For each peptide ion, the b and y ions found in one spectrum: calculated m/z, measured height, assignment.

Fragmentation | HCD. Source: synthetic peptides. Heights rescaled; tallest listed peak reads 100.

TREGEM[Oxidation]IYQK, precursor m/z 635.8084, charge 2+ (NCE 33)
147.1128 59 y1
275.1714 31 y2
360.6527 55 b6++
720.2981 37 b6
833.3822 58 b7
884.4182 100 y7
996.4455 42 b8
1124.5040 27 b9

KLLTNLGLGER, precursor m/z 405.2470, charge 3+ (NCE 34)
175.1190 45 y1
181.0951 2 y3++
237.6372 3 y4++
242.1863 4 b2
266.1479 1 y5++
285.6841 1 b5++
304.1616 5 y2
342.2262 1 b6++
355.2704 11 b3
361.1830 100 y3
427.2789 1 b8++
456.3181 7 b4
474.2671 43 y4
531.2885 94 y5
570.3610 30 b5
644.3726 5 y6
683.4450 2 b6
740.4665 6 b7

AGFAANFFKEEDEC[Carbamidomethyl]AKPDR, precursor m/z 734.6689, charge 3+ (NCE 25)
129.0659 4 b2
175.1190 30 y1
258.1505 3 y4++
276.1343 53 b3
290.1459 2 y2
293.6690 2 y5++
347.1714 31 b4
373.6843 13 y6++
387.1987 48 y3
418.2085 16 b5
438.2056 36 y7++
495.7191 10 y8++
515.2936 13 y4
532.2514 7 b6
560.2404 8 y9++
586.3307 21 y5
624.7617 14 y10++
664.3013 3 b12++
679.3198 8 b7
688.8091 25 y11++
746.3614 14 y6
762.3434 48 y12++
826.3882 3 b8
835.8776 45 y13++
875.4040 13 y7
892.8990 100 y14++
928.4176 99 y15++
963.9362 69 y16++
990.4309 8 y8
1014.4438 17 b18++
1037.4703 12 y17++
1065.9811 10 y18++
1083.5258 4 b10
1119.4735 5 y9
1212.5684 3 b11
1248.5161 10 y10
1327.5953 14 b12
1376.6111 2 y11
1456.6379 5 b13
1523.6794 3 y12